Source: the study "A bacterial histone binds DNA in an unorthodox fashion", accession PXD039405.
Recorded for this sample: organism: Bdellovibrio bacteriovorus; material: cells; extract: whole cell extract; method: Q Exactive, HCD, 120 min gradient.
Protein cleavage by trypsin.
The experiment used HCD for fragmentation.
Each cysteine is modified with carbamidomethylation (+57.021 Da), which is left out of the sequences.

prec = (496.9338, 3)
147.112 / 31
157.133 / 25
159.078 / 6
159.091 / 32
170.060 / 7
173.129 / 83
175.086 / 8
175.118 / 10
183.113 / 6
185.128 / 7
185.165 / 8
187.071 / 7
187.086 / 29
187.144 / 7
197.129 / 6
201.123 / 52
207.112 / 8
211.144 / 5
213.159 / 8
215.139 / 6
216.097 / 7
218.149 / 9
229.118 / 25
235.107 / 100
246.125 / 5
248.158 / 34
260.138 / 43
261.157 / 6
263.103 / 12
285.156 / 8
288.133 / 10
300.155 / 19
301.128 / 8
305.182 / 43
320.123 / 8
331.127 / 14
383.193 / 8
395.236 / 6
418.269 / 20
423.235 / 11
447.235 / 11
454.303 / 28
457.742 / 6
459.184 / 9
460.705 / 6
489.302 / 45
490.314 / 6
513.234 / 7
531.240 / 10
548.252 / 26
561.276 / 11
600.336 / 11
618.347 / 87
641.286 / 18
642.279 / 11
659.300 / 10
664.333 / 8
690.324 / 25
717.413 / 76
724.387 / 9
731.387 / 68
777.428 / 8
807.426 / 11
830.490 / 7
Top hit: SLTNDQIVEALSAK (confidence 0.99)
Modified residues: none; Chemical formula: C63H109N17O24; Precursor error: -2.4 ppm; Backbone bonds with an ion: 10 of 13; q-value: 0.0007
Explained peaks:
y1 147.112
int. AL-CO 157.133
int. SA 159.078
a2 173.129
b2-H2O 183.113
int. AL 185.128
int. IV-CO 185.165
int. LT-CO 187.144
int. LT-H2O 197.129
b2 201.123
int. IV 213.159
int. LT 215.139
int. TN 216.097
y2 218.149
int. VE 229.118
int. VEA 300.155
y3 305.182
int. TND 331.127
y4 418.269
int. TNDQ 459.184
y5 489.302
b5-H2O 513.234
b5 531.240
y6-H2O 600.336
y6 618.347
b6-H2O 641.286
b6-NH3 642.279
b6 659.300
y7 717.413
y8 830.490